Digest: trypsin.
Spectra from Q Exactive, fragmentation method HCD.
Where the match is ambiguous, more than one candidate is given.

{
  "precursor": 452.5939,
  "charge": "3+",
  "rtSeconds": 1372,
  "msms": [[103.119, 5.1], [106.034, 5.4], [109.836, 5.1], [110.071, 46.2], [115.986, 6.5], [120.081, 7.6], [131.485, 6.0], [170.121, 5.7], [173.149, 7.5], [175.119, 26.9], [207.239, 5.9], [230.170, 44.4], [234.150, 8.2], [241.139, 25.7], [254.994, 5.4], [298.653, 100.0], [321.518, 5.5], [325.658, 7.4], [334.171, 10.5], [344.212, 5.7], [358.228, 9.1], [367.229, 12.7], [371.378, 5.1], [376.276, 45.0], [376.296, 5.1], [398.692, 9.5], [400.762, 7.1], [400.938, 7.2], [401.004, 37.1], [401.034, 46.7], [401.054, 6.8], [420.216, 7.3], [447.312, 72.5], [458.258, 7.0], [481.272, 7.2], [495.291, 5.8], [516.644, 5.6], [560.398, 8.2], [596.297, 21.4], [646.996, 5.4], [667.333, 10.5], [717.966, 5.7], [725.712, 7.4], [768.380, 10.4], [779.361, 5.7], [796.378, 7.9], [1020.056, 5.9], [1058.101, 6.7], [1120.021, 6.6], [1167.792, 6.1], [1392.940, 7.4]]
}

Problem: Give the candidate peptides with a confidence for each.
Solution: (+229.16)-HNDAELAK(+229.16)
P(correct): 0.99

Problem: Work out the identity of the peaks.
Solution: immonium H 110.071, intact tag 230.170, b(2)++ 241.139, b(3)++ 298.653, b(4)-NH3++ 325.658, b(4)++ 334.171, b(1) 367.229, y(1) 376.276, b(5)++ 398.692, y(2) 447.312, b(2) 481.272, y(3) 560.398, b(3) 596.297, b(4) 667.333, a(5) 768.380, b(5) 796.378

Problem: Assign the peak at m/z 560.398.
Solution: Peak m/z 560.398 -> y(3): the last 3 residues (LAK), charge 1+.

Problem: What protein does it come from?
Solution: Similar to novel protein (RGD1559575, F1LVT9), residues 164 to 171 (not unique: other genes encoding it, 2).